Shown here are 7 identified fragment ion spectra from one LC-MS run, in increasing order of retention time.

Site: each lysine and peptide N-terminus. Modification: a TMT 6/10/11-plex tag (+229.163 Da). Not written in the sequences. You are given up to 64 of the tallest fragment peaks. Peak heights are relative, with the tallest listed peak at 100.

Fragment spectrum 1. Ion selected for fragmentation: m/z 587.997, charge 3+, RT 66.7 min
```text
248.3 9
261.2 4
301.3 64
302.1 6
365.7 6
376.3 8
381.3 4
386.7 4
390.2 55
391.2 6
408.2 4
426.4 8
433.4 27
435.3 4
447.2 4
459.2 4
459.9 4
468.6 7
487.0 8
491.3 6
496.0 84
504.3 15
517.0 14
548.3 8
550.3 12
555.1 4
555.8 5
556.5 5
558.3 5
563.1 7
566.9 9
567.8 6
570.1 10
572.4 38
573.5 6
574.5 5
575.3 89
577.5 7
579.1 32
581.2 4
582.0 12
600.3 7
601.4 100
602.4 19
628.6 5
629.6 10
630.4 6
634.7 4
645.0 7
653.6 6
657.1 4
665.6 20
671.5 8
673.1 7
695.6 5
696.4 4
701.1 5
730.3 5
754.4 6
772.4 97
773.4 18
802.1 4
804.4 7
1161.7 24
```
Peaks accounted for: 376.3: y1, 433.4: y2, 504.3: y3, 601.4: y4, 447.2: y6++, 496.0: y7++, 301.3: b1, 600.3: b4, 671.5: b5, 772.4: b6, 435.3: b7++, 517.0: b8++, 1161.7: b9, 665.6: b11++, 572.4: b9-H2O++ or a4, 602.4: y4 M+1, 773.4: b6 M+1
Putative peptide: AVAEATPYQ[+0.9840]PAGK
Probability: 99%
Modified residues: deamidation on Q9

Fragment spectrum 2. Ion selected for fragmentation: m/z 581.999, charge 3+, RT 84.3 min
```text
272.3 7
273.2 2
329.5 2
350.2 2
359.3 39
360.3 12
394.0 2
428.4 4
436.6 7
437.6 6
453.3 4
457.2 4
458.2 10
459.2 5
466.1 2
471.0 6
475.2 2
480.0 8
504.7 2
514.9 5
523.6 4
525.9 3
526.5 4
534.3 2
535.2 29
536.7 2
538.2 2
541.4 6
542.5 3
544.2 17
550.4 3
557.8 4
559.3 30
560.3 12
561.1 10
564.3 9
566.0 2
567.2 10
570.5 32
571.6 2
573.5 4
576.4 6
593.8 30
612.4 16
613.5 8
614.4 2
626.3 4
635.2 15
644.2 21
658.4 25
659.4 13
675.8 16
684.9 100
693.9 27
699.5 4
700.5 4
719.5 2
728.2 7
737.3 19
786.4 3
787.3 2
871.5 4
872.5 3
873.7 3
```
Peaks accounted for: 272.3: y2, 359.3: y3, 458.2: y4, 559.3: y5, 658.4: y6, 786.4: y7, 567.2: y11++, 428.4: b2, 541.4: b3, 612.4: b4, 699.5: b5, 871.5: b7, 544.2: b9++, 644.2: b11++, 693.9: b12++, 737.3: b13++, 684.9: b12-H2O++, 360.3: y3 M+1, 560.3: y5 M+1, 613.5: b4 M+1, 659.4: y6 M+1
Putative peptide: VVLASN[+0.9840]GSQVTVSPR
Probability: 90%
Modified residues: deamidation on N6

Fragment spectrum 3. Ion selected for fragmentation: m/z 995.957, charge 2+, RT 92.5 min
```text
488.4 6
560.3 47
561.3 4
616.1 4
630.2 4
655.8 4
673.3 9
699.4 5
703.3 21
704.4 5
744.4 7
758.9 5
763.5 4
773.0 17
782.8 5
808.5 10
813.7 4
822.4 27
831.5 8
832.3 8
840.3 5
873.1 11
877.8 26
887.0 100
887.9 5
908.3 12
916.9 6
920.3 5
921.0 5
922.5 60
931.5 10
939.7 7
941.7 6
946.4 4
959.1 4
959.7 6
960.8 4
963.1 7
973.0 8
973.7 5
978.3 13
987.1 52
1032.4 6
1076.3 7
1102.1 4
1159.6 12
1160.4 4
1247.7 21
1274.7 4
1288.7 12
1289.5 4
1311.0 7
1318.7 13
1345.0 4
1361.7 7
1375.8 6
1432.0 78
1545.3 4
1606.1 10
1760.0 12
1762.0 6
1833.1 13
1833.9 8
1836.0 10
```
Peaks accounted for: 616.1: y5, 703.3: y6, 1032.4: y9, 1247.7: y11, 1318.7: y12, 1432.0: y13, 560.3: b3, 673.3: b4, 744.4: b5, 831.5: b6, 959.7: b7, 1159.6: b9, 1288.7: b10, 1375.8: b11, 941.7: b7-H2O, 931.5: a7, 987.1: prec-H2O++, 561.3: b3 M+1, 704.4: y6 M+1, 960.8: b7 M+1, 1289.5: b10 M+1
Putative peptide: SQDLASQAEESFVEAE with a sodium ion in place of a proton (+21.982 Da); the site is not settled
Probability: 90%

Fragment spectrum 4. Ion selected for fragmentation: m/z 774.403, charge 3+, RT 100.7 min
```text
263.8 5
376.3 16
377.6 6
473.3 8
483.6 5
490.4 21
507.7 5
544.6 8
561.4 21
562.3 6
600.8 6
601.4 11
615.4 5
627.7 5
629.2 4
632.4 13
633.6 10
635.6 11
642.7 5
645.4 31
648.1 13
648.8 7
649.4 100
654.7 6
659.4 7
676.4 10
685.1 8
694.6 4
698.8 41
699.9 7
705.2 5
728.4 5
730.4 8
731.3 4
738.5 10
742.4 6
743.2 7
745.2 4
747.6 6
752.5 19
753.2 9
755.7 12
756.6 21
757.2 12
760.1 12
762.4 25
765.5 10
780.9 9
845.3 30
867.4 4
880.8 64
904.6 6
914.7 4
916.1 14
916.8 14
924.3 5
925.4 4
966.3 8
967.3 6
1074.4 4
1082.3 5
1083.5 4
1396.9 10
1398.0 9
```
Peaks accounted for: 376.3: y1, 490.4: y2, 561.4: y3, 632.4: y4, 649.4: b9++, 1396.9: b10, 698.8: b10++, 845.3: b12++, 880.8: b13++, 916.1: b14++, 473.3: y2-NH3, 615.4: y4-NH3, 562.3: y3 M+1, 1398.0: b10 M+1
Putative peptide: FVQAYQSDEVYEAANK as its M+1 isotope
Probability: 90%
Modified residues: only the fixed ones

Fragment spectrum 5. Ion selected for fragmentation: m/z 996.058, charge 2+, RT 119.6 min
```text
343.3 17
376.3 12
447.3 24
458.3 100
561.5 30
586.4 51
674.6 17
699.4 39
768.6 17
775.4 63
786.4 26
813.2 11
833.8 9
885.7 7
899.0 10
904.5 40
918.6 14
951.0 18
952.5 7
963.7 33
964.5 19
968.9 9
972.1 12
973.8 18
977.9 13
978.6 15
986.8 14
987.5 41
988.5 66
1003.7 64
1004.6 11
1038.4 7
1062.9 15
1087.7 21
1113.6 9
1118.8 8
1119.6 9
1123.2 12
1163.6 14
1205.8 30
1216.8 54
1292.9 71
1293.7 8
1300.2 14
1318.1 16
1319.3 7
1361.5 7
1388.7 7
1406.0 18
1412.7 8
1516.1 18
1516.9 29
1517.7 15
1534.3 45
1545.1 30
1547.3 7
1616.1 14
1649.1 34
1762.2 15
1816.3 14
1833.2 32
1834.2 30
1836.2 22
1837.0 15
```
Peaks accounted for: 376.3: y1, 447.3: y2, 561.5: y3, 674.6: y4, 775.4: y5, 904.5: y6, 1003.7: y7, 1118.8: y8, 1205.8: y9, 1292.9: y10, 1406.0: y11, 1534.3: y12, 1649.1: y13, 343.3: b1, 458.3: b2, 586.4: b3, 699.4: b4, 786.4: b5, 988.5: b7, 1087.7: b8, 1216.8: b9, 1545.1: b12, 1616.1: b13, 1388.7: y11-NH3, 768.6: b5-H2O, 1412.7: b11-H2O, 1516.9: y12-NH3 or a12, 987.5: prec-H2O++, 1004.6: y7 M+1, 1293.7: y10 M+1
Putative peptide: IDQLSSDVQ[+0.9840]TLNAK
Probability: 99%
Modified residues: deamidation on Q9

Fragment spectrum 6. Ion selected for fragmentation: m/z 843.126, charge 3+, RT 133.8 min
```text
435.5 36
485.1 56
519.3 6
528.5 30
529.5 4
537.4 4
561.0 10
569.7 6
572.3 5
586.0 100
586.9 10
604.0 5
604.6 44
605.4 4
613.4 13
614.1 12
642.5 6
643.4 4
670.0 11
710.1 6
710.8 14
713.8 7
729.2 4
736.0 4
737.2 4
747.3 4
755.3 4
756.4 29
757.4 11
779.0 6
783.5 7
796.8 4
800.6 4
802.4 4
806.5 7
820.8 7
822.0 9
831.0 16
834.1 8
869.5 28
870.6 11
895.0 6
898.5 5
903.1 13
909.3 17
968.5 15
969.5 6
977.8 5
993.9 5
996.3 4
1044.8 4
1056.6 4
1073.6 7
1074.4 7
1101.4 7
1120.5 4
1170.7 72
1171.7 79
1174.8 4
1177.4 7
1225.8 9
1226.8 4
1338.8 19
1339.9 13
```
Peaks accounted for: 613.4: y4, 1073.6: y8, 537.4: y8++, 1170.7: y9, 586.0: y9++, 642.5: y10++, 572.3: b3, 756.4: b5, 869.5: b6, 435.5: b6++, 968.5: b7, 485.1: b7++, 909.3: b15++, 1225.8: b10-H2O, 1338.8: b11-H2O, 670.0: b11-H2O++, 528.5: b8++ or y8-H2O++, 757.4: b5 M+1, 870.6: b6 M+1, 969.5: b7 M+1, 1226.8: b10-H2O M+1, 1339.9: b11-H2O M+1
Putative peptide: QVDAIIVSTSLPPEHPFYQR as its M+1 isotope
Probability: 99%
Modified residues: only the fixed ones

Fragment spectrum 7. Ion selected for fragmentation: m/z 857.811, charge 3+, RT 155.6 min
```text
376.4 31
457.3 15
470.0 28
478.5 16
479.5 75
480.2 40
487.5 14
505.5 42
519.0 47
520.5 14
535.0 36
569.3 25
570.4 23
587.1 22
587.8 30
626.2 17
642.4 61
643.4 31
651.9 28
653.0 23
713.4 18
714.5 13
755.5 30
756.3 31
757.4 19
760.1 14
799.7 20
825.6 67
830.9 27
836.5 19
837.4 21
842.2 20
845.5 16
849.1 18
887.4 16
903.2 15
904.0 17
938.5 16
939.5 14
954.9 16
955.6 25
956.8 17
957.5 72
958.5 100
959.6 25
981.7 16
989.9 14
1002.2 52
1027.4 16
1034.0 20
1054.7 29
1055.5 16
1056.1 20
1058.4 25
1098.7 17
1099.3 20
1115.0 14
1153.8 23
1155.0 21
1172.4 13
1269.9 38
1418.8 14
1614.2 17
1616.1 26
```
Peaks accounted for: 376.4: y1, 505.5: y2, 642.4: y3, 713.4: y4, 957.5: y6, 479.5: y6++, 651.9: y9++, 1058.4: y17++, 1115.0: y18++, 569.3: b3, 755.5: b5, 955.6: b7, 478.5: b7++, 1054.7: b8, 1153.8: b9, 1034.0: b17++, 836.5: b6-H2O, 643.4: y3 M+1, 956.8: b7 M+1, 1155.0: b9 M+1
Putative peptide: ILIGEVTVVDESEPFAHEK as its M+1 isotope
Probability: 99%
Modified residues: only the fixed ones

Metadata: Peptides were produced with trypsin as the protease. Setup: Orbitrap Fusion Lumos, CID. Fragment masses are of low resolution, good to about 0.5 m/z.